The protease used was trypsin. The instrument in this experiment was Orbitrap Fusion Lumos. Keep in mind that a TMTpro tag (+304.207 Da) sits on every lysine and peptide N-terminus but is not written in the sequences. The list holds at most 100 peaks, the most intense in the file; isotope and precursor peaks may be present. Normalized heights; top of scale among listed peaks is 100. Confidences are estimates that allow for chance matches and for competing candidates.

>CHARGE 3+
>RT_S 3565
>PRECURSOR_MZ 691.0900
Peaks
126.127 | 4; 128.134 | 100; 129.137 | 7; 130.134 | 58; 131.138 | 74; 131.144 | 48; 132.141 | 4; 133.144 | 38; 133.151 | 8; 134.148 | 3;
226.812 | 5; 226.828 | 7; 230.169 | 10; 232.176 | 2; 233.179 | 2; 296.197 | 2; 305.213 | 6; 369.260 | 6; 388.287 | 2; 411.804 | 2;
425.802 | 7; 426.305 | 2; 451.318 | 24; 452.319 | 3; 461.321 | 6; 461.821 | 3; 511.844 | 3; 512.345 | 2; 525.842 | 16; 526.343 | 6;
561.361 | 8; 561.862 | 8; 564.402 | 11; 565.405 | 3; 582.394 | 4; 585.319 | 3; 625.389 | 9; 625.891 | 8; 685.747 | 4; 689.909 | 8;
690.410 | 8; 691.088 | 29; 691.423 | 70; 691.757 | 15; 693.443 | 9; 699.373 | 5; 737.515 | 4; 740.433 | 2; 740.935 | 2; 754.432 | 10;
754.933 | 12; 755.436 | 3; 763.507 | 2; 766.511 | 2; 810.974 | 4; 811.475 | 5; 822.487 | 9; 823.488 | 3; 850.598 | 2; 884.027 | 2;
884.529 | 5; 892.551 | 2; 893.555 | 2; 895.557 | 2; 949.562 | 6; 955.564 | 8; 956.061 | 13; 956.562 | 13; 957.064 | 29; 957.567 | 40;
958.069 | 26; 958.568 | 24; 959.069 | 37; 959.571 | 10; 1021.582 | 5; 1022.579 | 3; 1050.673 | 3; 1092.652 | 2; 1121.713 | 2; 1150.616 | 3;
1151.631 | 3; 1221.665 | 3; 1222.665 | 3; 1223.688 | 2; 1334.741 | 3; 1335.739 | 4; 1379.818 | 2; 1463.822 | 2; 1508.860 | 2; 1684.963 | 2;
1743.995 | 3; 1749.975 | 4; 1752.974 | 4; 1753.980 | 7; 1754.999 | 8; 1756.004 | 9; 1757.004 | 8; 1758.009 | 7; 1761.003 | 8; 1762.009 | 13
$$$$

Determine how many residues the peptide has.
10 residues.

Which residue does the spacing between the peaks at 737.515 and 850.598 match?
They sit 113.083 apart, and that matches leucine or isoleucine (L/I) (residue mass 113.084).

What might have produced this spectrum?
* KLAEAQEELK	99%

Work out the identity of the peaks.
y1	451.318
y2	564.402
y3	693.443
y4	822.487
y6	1021.582
y7	1150.616
y8	1221.665
y9	1334.741
b1	737.515
b1(2+)	369.260
b2	850.598
b2(2+)	425.802
b3(2+)	461.321
b4	1050.673
b4(2+)	525.842
b5	1121.713
b5(2+)	561.361
b6(2+)	625.389
b8(2+)	754.432
b9(2+)	810.974
precursor(3+)	691.088
whole tag	305.213
tag reporter	126.127
tag reporter	128.134
tag reporter	129.137
tag reporter	130.134
tag reporter	131.138
tag reporter	131.144
tag reporter	132.141
tag reporter	133.144
tag reporter	133.151
tag reporter	134.148
b2(2+)+i	426.305
y1+i	452.319
b3(2+)+i	461.821
b4(2+)+i	526.343
b5(2+)+i	561.862
y2+i	565.405
b6(2+)+i	625.891
precursor(3+)+i	691.423
precursor(3+)+2i	691.757
b8(2+)+i	754.933
b8(2+)+2i	755.436
b9(2+)+i	811.475
y4+i	823.488
y6+i	1022.579
y8+i	1222.665
y9+i	1335.739